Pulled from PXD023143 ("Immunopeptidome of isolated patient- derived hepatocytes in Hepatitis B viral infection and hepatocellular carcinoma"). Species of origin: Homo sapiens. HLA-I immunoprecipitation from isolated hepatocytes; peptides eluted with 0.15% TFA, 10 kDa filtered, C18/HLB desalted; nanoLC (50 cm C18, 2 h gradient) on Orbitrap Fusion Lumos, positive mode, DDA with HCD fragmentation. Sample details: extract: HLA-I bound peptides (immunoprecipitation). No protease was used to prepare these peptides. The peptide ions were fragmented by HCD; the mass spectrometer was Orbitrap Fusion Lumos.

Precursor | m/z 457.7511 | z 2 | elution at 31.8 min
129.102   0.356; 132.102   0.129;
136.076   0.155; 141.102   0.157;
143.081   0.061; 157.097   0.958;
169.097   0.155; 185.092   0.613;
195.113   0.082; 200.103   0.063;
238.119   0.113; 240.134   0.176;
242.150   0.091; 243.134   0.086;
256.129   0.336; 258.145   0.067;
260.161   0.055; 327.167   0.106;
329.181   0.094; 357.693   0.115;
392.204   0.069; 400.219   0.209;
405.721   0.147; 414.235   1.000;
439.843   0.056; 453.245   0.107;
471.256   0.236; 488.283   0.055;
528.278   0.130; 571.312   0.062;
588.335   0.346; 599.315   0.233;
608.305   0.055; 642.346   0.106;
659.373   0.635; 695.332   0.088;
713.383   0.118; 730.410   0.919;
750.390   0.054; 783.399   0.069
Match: SPAAEKAQL
Est. probability: 0.99
Modifications: none | Formula: C39H67N11O14 | Monoisotopic mass: 913.4869 Da | Error: +0.8 ppm | Bonds covered: 6 of 8 | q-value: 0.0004 | Protein's organism: Homo sapiens | Stretches of unproven order: E5-A7
Annotation: y1 = 132.102 | y2 = 260.161 | y5 = 588.335 | y6 = 659.373 | y7 = 730.410 | y8++ = 414.235 | b2 = 185.092 | b3 = 256.129 | b4 = 327.167 | b8 = 783.399 | b8++ = 392.204 | y2-H2O = 242.150 | y2-NH3 = 243.134 | y5-NH3 = 571.312 | y6-NH3 = 642.346 | y7-NH3 = 713.383 | y8-NH3++ = 405.721 | b3-H2O = 238.119 | a2 = 157.097 | PA-CO internal = 141.102 | AA internal = 143.081 | PA internal = 169.097 | AQ internal = 200.103 | PAA internal = 240.134 | EK internal = 258.145 | AEK internal = 329.181 | AAEK internal = 400.219